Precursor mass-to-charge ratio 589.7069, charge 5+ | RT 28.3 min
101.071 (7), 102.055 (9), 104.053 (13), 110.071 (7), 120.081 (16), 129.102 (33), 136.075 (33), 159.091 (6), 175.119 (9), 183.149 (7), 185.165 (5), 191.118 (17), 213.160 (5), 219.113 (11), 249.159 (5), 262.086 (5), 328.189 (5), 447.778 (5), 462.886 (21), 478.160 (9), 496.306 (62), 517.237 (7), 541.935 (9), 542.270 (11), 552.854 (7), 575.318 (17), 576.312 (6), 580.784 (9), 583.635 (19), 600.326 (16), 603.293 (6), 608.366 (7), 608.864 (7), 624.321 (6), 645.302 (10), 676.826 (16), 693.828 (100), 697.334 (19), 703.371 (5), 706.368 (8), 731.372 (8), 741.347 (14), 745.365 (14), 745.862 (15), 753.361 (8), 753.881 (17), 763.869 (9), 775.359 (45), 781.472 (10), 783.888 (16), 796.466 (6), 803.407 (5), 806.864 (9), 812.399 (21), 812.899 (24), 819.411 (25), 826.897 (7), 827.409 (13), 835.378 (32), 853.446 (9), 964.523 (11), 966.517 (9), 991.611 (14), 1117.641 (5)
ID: M(ox)NSEPSNVVKFYNGEQIPLELHKVR
Assignment confidence: 0.90
Could also be: nothing close
Cleavages seen: 7 of 24
Observed mass: 2943.498 Da
Assigned peaks: y(8)++ 496.306, imm. Y 136.075, imm. F 120.081, y(8)+ 991.611, imm. M 104.053, y(6)+ 781.472, imm. E 102.055, y(1)+ 175.119, b(4)+ 478.160, imm. Q 101.071, imm. H 110.071, y(9)++ 552.854, y(10)-NH3++ iso1 608.864, y(10)-NH3++ 608.366, b(2)+ 262.086, y(7)++ 447.778

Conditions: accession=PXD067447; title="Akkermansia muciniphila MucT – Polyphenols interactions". The sample derives from Akkermansia muciniphila ATCC BAA-835. Experimental condition: strain: MucT (ATCC BAA-835); material: cells; medium: basal medium; treatment: vehicle control; time: 21 h. Digestion: trypsin. Spectra were acquired by HCD fragmentation; the instrument was Orbitrap Exploris 480.